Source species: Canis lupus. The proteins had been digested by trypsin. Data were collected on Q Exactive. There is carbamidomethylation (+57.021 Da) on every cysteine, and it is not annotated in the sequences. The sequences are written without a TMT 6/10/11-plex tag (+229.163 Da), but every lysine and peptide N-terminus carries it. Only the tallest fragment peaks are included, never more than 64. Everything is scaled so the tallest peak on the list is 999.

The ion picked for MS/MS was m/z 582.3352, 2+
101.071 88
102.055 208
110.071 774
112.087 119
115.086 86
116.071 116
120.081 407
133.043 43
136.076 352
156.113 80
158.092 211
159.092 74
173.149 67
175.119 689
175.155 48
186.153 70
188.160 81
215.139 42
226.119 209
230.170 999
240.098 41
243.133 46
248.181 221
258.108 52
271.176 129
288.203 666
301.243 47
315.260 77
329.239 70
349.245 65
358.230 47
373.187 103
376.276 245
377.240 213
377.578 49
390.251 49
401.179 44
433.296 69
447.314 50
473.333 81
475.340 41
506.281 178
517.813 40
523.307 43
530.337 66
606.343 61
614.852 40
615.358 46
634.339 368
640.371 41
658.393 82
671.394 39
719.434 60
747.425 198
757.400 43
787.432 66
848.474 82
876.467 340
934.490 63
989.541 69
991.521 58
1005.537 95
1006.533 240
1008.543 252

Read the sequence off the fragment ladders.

The neutral mass is 1162.656 Da for the 2+ precursor at m/z 582.3352.

Starting from water plus a proton (19.018), the y series reads from the C-terminus:
y1 175.119: +156.101 = R
y2 288.203: +113.084 = L/I
y ion 658.393: +370.190 = an unresolved gap
y ion 787.432: +129.039 = E
MH+ exceeds the last y ion by 376.23, corresponding to F with the terminal +229.16

b series read N-terminus first; origin at a proton (1.007):
b1 377.240: +376.233 = F with the terminal +229.16
b2 506.281: +129.041 = E
b3 634.339: +128.058 = Q
b4 747.425: +113.086 = L/I
b5 876.467: +129.042 = E
How far from the last b ion to MH+ minus water? 269.19 = a gap, perhaps L/I + R

The peptide that matches is FEQLELR, with a calculated mass of 1162.655 Da. The steps do not tell L from I, so the letters chosen there are not shown by the ladders.

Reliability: secure, 99%
What each peak is: 101.071 imm. Q | 102.055 imm. E | 112.087 imm. R-NH3 | 120.081 imm. F | 158.092 y1-NH3 | 175.119 y1 | 230.170 cleaved tag | 271.176 y2-NH3 | 288.203 y2 | 349.245 a1 | 377.240 b1 | 506.281 b2 | 606.343 a3 | 634.339 b3 | 640.371 y5-H2O | 658.393 y5 | 719.434 a4 | 747.425 b4 | 787.432 y6 | 848.474 a5 | 876.467 b5